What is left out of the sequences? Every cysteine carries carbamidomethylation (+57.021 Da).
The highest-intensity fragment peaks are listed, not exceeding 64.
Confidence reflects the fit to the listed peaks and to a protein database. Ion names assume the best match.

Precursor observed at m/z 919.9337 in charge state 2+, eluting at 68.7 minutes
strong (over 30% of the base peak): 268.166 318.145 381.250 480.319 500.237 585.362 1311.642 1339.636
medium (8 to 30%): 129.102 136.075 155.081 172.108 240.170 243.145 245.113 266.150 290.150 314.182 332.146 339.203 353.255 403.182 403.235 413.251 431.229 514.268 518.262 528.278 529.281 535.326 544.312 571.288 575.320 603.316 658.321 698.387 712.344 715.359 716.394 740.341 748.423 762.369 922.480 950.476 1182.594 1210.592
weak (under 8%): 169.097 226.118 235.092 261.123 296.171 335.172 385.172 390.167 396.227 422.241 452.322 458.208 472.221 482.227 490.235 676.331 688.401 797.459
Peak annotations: y2 +TD = 235.092 | y4 +PA = 403.182 | y5 +P = 500.237 | b6 = 740.341 | b8 +PL = 950.476 | b10 +PY = 1210.592 | b11 +E = 1339.636 | y4-H2O = 385.172 | y5-H2O = 482.227 | a6 = 712.344 | a8 = 922.480 | a10 = 1182.594 | a11 = 1311.642 | internal PPA = 266.150 | internal GYP = 318.145 | internal PYE = 390.167 | internal GYPL = 431.229 | Y immonium = 136.075
Sequences that fit:
  AYREGYPLPYEPPATD [0.90]
Modified residues: none
Error: +0.3 ppm
Matched intensity: 39%
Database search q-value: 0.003

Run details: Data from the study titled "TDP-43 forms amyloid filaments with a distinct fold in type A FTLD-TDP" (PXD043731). Origin (species): Homo sapiens. The enzyme used for digestion was chymotrypsin. The fragmentation method was HCD, and the measurements were made on Orbitrap Eclipse.